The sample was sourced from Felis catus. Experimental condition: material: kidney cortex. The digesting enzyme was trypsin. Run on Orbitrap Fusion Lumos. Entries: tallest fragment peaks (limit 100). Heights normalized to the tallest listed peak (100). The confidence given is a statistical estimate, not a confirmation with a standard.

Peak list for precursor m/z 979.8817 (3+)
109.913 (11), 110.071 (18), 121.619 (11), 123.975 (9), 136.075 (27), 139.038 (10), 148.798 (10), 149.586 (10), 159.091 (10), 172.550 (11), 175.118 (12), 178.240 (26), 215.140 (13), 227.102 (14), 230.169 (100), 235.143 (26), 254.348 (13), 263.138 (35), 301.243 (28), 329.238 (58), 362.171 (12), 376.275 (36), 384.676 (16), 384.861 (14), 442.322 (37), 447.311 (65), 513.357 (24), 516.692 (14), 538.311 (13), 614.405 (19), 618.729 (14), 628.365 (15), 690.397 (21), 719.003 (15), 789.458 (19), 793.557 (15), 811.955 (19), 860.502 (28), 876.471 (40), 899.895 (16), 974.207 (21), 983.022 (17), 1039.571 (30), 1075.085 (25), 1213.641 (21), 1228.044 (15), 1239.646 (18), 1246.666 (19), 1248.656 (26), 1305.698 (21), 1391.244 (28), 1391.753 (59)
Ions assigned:
tag ion 230.169
y2 447.311
b1 329.238
b12²⁺ 876.471
b2 442.322
y1 376.275
b15²⁺ 1039.571
a1 301.243
y6 860.502
y19²⁺ 1248.656
b16²⁺ 1075.085
b3 513.357
parent-NH3³⁺ 974.207
y4 690.397
y5 789.458
b11²⁺ 811.955
b4 614.405
y19-H2O²⁺ 1239.646
b14²⁺ 983.022
Possible sequences:
  (tmt)-VIATFAC(cam)SGEK(tmt)EVNLAVQDAK(tmt): 0.99
Precursor mass error: -0.6 ppm
Cleavages seen: 12 of 20
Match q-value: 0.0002
Source protein: Aldehyde dehydrogenase domain-containing protein (ALDH9A1, A0ABI7W1L9)
Residues: 63-83
Residues the ladder does not order: F5-K11, V13-N14, Q18-D19